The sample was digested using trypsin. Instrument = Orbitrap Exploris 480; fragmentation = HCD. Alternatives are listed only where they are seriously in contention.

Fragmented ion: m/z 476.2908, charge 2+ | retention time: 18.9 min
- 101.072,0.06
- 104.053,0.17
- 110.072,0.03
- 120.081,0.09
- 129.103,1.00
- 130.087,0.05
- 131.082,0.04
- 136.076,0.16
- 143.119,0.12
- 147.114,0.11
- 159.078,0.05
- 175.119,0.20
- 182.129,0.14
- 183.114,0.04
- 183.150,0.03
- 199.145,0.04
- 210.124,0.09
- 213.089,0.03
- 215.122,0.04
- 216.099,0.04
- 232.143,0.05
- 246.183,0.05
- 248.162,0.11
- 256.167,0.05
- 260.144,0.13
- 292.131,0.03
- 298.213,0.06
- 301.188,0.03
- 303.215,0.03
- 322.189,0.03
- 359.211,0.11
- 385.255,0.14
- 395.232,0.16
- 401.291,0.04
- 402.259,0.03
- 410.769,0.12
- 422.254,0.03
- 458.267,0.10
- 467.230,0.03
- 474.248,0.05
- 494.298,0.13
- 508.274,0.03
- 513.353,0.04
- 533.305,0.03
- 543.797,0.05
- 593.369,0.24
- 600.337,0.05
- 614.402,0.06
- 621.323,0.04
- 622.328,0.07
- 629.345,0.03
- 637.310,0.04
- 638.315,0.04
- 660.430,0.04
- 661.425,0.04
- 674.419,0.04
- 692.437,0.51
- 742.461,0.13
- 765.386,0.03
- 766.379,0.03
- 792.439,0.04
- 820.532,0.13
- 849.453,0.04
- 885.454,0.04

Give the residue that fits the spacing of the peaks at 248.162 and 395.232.
The separation is 147.070, consistent with phenylalanine (F) at residue mass 147.068.

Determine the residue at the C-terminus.
Lysine, symbol K.

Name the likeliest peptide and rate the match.
MKVVVFTK (secure)

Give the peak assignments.
129.10 → y1-H2O+
692.44 → y6+
593.37 → y5+
104.05 → M immonium
395.23 → y3+
260.14 → b2+
820.53 → y7+
494.30 → y4+
410.77 → y7++
147.11 → y1+
248.16 → y2+
359.21 → b3+
120.08 → F immonium
298.21 → int(VVV)
130.09 → y1-NH3+
674.42 → y6-H2O+
402.26 → y7-NH3++

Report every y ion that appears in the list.
y1, y2, y3, y4, y5, y6 and y7.

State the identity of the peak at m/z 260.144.
The ion b2+ accounts for m/z 260.144: the first 2 residues (MK), charge 1+.